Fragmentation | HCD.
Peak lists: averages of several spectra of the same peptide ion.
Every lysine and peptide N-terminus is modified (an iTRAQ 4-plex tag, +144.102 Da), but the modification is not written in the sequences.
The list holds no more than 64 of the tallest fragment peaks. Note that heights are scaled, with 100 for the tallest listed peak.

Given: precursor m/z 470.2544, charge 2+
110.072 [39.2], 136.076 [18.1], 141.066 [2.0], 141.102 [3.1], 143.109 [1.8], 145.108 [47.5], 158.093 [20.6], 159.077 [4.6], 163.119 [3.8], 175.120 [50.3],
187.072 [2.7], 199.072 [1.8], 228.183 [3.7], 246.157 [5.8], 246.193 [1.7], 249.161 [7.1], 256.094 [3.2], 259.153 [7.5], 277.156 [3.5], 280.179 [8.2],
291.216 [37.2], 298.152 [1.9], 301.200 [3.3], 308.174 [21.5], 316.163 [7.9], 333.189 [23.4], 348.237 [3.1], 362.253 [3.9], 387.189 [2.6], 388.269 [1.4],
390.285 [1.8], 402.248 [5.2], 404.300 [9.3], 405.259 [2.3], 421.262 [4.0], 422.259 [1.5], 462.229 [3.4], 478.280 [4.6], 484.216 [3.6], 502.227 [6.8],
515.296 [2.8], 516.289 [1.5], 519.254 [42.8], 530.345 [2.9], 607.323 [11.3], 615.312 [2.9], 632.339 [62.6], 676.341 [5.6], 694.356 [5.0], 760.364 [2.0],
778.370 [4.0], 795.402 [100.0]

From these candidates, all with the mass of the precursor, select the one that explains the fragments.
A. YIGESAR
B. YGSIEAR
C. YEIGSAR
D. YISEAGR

The answer is A.

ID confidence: 99%
Assigned peaks: 136.076: imm Y | 141.066: internal SA-H2O | 145.108: tag ion | 158.093: y1-NH3 | 159.077: internal SA | 175.120: y1 | 187.072: internal GE | 246.157: y2 | 280.179: a1 | 308.174: b1 | 316.163: y3-NH3 | 333.189: y3 | 387.189: internal IGES | 421.262: b2 | 422.259: b2 isotope | 462.229: y4 | 478.280: b3 | 502.227: y5-NH3 | 519.254: y5 | 607.323: b4 | 615.312: y6-NH3 | 632.339: y6 | 676.341: b5-H2O | 694.356: b5